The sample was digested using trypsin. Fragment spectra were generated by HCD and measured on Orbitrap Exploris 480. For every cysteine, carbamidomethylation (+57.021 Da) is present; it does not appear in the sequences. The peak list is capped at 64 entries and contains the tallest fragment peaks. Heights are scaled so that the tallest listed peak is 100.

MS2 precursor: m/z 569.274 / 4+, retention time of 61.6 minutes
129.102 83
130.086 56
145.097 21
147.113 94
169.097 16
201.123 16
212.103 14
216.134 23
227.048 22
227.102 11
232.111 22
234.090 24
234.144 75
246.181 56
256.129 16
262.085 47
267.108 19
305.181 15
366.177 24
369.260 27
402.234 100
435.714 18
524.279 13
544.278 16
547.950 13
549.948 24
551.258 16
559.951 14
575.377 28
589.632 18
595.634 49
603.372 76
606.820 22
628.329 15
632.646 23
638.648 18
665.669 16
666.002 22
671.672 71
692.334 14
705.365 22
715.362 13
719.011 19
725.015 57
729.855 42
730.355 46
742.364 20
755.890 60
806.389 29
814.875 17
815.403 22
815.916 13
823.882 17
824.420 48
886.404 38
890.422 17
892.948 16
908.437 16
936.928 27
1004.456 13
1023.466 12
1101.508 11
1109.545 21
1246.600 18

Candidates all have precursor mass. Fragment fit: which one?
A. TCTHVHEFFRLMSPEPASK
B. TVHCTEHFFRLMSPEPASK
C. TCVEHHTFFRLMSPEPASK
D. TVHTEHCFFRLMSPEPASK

Candidate C, TCVEHHTFFRLMSPEPASK. The b and y ions that match come to 12 for A, 11 for B, 18 for C and 11 for D.

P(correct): 99%
Identified fragments:
147.113  y1
234.144  y2
305.181  y3
402.234  y4
628.329  y6
715.362  y7
705.365  y12(2+)
755.890  y13(2+)
824.420  y14(2+)
549.948  y14(3+)
892.948  y15(2+)
595.634  y15(3+)
638.648  y16(3+)
671.672  y17(3+)
725.015  y18(3+)
262.085  b2
823.882  b13(2+)
936.928  b15(2+)
129.102  y1-18
130.086  y1-17
216.134  y2-18
814.875  b13-18(2+)
234.090  a2
169.097  internal PA
227.102  internal PE
256.129  internal PAS
267.108  internal EH
366.177  internal VEH